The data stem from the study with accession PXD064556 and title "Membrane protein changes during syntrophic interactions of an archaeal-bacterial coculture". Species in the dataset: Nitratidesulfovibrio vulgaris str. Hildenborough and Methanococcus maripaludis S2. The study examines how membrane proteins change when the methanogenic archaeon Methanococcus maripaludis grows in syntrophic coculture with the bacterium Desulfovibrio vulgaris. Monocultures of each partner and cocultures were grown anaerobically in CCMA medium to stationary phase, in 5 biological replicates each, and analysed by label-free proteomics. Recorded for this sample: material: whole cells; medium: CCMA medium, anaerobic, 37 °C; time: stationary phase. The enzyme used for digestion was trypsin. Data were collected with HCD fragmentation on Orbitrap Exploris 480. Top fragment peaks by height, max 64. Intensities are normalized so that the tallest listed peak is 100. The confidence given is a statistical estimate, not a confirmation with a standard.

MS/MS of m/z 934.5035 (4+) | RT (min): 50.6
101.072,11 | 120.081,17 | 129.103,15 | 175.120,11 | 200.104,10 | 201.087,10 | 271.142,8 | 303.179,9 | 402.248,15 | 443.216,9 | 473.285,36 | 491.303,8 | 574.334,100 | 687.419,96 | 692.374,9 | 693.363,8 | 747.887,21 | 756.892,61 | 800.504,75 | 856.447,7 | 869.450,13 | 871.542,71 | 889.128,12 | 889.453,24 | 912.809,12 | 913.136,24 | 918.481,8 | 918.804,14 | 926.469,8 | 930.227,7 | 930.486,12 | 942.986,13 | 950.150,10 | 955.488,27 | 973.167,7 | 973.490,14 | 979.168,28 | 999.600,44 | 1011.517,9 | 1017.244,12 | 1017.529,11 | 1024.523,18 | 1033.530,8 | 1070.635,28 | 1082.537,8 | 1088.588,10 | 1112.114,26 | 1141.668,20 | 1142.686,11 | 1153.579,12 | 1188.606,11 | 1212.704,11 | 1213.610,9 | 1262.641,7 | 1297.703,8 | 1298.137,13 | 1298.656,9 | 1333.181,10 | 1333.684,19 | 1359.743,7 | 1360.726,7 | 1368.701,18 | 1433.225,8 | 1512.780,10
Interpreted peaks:
175.120	y1
303.179	y2
402.248	y3
473.285	y4
574.334	y5
687.419	y6
800.504	y7
871.542	y8
999.600	y9
1070.635	y10
1141.668	y11
1212.704	y12
1112.114	y21++
201.087	b2
443.216	b4
693.363	b6
692.374	b12++
1512.780	b13
756.892	b13++
869.450	b16++
942.986	b17++
1024.523	b18++
1188.606	b21++
1333.181	b24++
889.128	b24+++
1368.701	b25++
912.809	b25+++
955.488	b26+++
979.168	b27+++
491.303	y9-H2O++
747.887	b13-H2O++
200.104	AQ internal
271.142	AAQ internal
101.072	Q immonium
120.081	F immonium
913.136	b25+++ M+1
1333.684	b24++ M+1
Sequences that fit:
  EAIELHKKEFGTEPGAFYKEAFAAAQALLTAVQR (99%)
Chemical formula: C171H264N44O50 | Calculated monoisotopic mass: 3733.9468 Da | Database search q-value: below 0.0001 | Species: Nitratidesulfovibrio vulgaris | Precursor neutral mass: 3733.985 Da | Order not shown by the fragments: E1-A2, I3-E4, L5-H6, K7-T12, P14-A16, K19-A21